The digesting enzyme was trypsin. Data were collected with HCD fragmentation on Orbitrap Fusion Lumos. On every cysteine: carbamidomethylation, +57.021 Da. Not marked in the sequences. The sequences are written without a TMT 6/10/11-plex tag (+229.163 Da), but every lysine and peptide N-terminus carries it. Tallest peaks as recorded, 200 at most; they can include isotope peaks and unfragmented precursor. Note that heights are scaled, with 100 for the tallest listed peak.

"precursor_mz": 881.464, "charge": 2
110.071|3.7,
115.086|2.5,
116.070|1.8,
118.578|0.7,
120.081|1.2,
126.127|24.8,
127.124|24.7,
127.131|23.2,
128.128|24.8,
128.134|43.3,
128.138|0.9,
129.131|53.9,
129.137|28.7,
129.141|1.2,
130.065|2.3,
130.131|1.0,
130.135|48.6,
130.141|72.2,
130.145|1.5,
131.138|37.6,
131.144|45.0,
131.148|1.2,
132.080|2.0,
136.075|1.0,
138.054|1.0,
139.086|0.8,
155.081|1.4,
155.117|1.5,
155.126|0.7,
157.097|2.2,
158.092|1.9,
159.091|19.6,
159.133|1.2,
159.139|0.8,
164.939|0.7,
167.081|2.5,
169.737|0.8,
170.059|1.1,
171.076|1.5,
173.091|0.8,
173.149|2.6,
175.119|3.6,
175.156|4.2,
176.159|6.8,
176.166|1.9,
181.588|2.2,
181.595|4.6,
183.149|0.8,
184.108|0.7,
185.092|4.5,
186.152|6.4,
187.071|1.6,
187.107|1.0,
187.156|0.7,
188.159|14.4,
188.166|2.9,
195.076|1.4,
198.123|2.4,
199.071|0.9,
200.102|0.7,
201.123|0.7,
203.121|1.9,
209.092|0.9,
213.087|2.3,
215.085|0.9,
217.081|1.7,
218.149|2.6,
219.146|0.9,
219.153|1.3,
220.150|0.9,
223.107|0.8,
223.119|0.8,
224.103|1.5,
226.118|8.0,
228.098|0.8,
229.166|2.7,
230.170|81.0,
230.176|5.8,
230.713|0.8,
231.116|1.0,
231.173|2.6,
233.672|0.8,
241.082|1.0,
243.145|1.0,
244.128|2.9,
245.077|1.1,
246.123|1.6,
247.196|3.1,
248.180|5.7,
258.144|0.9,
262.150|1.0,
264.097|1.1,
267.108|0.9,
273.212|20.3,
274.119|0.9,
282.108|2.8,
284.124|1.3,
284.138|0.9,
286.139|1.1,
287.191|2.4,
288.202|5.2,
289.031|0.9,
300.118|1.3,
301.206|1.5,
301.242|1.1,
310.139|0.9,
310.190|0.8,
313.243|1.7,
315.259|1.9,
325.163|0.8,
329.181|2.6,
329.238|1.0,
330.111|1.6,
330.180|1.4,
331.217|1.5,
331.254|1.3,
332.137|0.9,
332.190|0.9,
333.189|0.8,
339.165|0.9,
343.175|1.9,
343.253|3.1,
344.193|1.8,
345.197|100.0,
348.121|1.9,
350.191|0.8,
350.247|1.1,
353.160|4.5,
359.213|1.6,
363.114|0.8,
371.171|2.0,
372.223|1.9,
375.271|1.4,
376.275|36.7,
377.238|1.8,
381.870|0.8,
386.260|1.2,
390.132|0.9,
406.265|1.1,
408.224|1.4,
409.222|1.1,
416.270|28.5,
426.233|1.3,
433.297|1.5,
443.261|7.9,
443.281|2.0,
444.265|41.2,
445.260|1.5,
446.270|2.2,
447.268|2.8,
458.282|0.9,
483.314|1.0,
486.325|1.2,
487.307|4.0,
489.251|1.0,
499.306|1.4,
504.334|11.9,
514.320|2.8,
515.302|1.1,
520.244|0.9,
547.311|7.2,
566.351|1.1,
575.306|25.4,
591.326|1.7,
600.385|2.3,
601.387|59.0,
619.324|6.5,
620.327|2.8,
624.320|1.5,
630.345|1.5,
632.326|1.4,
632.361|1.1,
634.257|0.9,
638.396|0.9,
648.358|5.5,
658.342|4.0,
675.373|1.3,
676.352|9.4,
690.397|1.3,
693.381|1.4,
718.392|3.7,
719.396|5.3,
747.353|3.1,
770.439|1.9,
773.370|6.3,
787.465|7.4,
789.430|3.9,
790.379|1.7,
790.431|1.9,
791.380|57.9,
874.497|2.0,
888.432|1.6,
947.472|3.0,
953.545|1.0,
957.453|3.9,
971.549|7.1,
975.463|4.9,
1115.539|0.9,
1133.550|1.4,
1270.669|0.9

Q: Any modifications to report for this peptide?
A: No, there is none to report.

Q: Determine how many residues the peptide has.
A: 11 amino acid residues.

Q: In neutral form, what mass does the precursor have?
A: The m/z less the proton mass (1.00728), all multiplied by 2, is 1760.913 Da.

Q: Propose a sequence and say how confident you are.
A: DVMTDPSWPQK
Chance of being right: 99%

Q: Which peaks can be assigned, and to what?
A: 345.197: b1 | 230.170: tag ion | 130.141: reporter ion | 601.387: y3 | 791.380: b5 | 129.131: reporter ion | 130.135: reporter ion | 131.144: reporter ion | 128.134: reporter ion | 444.265: b2 | 131.138: reporter ion | 376.275: y1 | 129.137: reporter ion | 416.270: a2 | 575.306: b3 | 128.128: reporter ion | 126.127: reporter ion | 127.124: reporter ion | 127.131: reporter ion | 159.091: imm. W | 504.334: y2 | 676.352: b4 | 226.118: int PQ | 787.465: y4 | 547.311: a3 | 971.549: y6 | 773.370: b5-H2O | 648.358: a4 | 975.463: b7 | 353.160: int PSW-H2O | 185.092: int PS | 487.307: y2-NH3 | 658.342: b4-H2O | 957.453: b7-H2O | 947.472: a7 | 282.108: int DPS-H2O | 167.081: int PS-H2O | 198.123: int PQ-CO | 213.087: int DP | 157.097: int PS-CO | 874.497: y5 | 371.171: int PSW | 203.121: int VM-CO | 348.121: int MTD | 770.439: y4-NH3 | 217.081: int TD | 330.111: int MTD-H2O | 246.123: int SW-CO | 888.432: b6 | 130.145: reporter ion | 300.118: int DPS | 129.141: reporter ion | 131.148: reporter ion | 486.325: y2-H2O | 953.545: y6-H2O | 130.131: reporter ion | 231.116: int VM | 128.138: reporter ion | 274.119: int SW | 199.071: int TD-H2O | 284.138: int WP

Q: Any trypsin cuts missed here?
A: None present.

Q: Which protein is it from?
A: Collagen alpha-1(XV) chain (A0A480QLU3), residues 1289 to 1299 (shared; other genes: 69).

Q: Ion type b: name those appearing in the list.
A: b1, b2, b3, b4, b5, b6 and b7.

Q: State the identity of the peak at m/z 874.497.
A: The peak at m/z 874.497 comes from y5, that is, the last 5 residues (SWPQK), charge 1+.